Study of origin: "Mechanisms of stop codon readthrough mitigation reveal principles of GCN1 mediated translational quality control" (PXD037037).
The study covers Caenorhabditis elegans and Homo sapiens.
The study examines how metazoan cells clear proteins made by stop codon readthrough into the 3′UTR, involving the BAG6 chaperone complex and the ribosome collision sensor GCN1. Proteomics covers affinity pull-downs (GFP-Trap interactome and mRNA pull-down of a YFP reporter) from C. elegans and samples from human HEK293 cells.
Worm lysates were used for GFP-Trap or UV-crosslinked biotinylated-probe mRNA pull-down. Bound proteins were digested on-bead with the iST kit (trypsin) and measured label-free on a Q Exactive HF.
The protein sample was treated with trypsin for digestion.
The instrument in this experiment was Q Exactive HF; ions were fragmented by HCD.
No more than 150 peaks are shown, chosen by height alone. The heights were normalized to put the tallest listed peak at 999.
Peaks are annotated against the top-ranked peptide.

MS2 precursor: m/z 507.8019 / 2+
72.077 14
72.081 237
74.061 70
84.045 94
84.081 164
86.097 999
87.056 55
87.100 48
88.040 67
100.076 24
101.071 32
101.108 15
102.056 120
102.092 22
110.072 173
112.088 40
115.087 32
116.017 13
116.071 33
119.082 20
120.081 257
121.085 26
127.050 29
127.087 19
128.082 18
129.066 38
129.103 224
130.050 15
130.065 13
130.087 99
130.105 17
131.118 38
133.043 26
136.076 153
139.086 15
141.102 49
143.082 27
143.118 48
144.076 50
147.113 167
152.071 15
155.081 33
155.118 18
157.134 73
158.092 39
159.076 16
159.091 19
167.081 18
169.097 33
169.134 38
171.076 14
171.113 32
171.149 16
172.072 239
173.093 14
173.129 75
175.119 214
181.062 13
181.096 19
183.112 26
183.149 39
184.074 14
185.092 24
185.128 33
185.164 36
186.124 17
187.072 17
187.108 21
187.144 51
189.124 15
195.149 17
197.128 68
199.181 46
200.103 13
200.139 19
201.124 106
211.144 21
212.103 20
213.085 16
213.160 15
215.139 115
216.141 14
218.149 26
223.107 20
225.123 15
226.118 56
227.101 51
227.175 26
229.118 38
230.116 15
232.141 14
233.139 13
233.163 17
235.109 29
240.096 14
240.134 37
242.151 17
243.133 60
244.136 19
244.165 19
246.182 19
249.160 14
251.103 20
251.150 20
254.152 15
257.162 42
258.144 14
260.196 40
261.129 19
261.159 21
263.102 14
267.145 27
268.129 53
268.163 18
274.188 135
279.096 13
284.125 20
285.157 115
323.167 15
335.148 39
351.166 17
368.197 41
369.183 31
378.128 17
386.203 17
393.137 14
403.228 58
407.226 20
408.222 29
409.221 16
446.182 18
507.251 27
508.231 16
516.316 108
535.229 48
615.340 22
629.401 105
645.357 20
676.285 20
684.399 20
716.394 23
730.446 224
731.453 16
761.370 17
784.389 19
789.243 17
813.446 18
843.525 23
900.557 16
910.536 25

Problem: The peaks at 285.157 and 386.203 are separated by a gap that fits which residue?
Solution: Measured gap 101.046 versus residue mass 101.048: a match to threonine (T).

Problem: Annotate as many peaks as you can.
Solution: 175.119 = y_1 +R, 274.188 = y_2 +V, 403.228 = y_3 +E, 516.316 = y_4 +I, 629.401 = y_5 +L, 730.446 = y_6 +T, 843.525 = y_7 +L, 900.557 = y_8 +G, 172.072 = b_2 +NG, 285.157 = b_3 +L, 386.203 = b_4 +T, 158.092 = y_1-NH3, 267.145 = b_3-H2O, 268.129 = b_3-NH3, 368.197 = b_4-H2O, 369.183 = b_4-NH3, 87.056 = a_1, 144.076 = a_2, 257.162 = a_3, 143.118 = int(GL-CO), 171.113 = int(GL), 187.144 = int(LT-CO), 197.128 = int(LT-H2O), 199.181 = int(LI-CO), 201.124 = int(EV-CO), 215.139 = int(LT), 225.123 = int(IE-H2O), 227.175 = int(LI), 229.118 = int(EV), 243.133 = int(IE), 72.081 = immonium V, 74.061 = immonium T, 84.045 = immonium E-H2O, 86.097 = immonium L/I, 102.056 = immonium E, 112.088 = immonium R-NH3, 87.100 = immonium L/I iso1, 216.141 = int(LT) iso1, 244.136 = int(IE) iso1, 731.453 = y_6 iso1

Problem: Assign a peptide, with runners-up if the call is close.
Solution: NGLTLIEVR
Confidence: 99%

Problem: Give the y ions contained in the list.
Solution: y1, y2, y3, y4, y5, y6, y7 and y8.